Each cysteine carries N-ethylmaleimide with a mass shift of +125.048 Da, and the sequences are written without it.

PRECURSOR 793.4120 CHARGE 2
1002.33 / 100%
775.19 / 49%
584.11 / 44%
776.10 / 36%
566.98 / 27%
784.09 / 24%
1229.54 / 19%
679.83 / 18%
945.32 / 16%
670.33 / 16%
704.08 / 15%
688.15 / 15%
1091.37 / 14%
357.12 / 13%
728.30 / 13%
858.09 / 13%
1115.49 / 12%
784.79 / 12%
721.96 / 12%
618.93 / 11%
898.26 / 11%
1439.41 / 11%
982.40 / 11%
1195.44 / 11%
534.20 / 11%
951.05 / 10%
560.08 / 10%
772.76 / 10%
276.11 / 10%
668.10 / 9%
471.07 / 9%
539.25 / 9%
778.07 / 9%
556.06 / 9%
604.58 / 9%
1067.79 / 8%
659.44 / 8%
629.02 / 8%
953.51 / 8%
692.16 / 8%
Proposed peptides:
* NLENIGSGLQNAVEK (almost certain)
Modified residues: none | Formula: C66H112N20O25 | Error: -0.8 ppm | Bonds covered: 10 of 14 | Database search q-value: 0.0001 | Observed mass: 1584.809 Da
Fragment ions:
  276.11 y2
  560.08 y5
  688.15 y6
  858.09 y8
  945.32 y9
  1002.33 y10
  1115.49 y11
  1229.54 y12
  679.83 y13++
  471.07 b4
  584.11 b5
  728.30 b7
  898.26 b9
  1439.41 b14
  566.98 b5-NH3
  556.06 a5
  357.12 b3 or y3-H2O
  784.09 p-H2O++

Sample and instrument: Cleavage enzyme: trypsin. Instrument: Orbitrap Fusion Lumos (fragmentation by CID). The fragment scans are low resolution (about ±0.5 m/z).